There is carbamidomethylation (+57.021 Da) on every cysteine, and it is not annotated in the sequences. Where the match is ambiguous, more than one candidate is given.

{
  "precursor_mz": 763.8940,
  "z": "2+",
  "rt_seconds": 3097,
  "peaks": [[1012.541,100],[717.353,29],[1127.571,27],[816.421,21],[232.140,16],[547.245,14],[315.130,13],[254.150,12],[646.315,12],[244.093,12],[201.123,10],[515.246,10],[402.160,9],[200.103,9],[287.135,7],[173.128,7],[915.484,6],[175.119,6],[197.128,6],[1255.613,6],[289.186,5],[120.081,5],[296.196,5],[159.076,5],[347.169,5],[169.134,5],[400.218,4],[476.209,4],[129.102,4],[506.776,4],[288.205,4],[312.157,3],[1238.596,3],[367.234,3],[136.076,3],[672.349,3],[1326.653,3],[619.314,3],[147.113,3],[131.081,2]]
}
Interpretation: LSAQDPVVAVAEDGR, 99%
PTMs: none
Elemental formula: C64H107N19O24
Error: -0.1 ppm
Bond coverage: 12 of 14
Protein: Solute carrier family 38 member 10 (SLC38A10, Q9HBR0)
Protein positions: 428-442
Organism: Homo sapiens
Order not fixed by the main ion series: L1-S2, A3-Q4
Ion assignments: y1 +R 175.119, y2 +G 232.140, y3 +D 347.169, y4 +E 476.209, y5 +A 547.245, y6 +V 646.315, y7 +A 717.353, y8 +V 816.421, y9 +V 915.484, y10 +P 1012.541, y10^2 506.776, y11 +D 1127.571, y13 +AQ 1326.653, b2 +LS 201.123, b4 +AQ 400.218, b5 +D 515.246, y12-17 1238.596, y12-18^2 619.314, b3-18 254.150, a2 173.128, internal SA-28 131.081, internal SA 159.076, internal PV-28 169.134, internal PV 197.128, internal AQ 200.103, internal QD 244.093, internal SAQ 287.135, internal PVV 296.196, internal DPV 312.157, internal AQD 315.130, internal PVVA 367.234, internal SAQD 402.160

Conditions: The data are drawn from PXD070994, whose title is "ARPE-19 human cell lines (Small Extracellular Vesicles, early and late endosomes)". Biological source: Homo sapiens. Recorded for this sample: strain: ARPE-19; material: late endosomes; genotype: wild type. Digest: trypsin. Mass spectrometer: Q Exactive HF.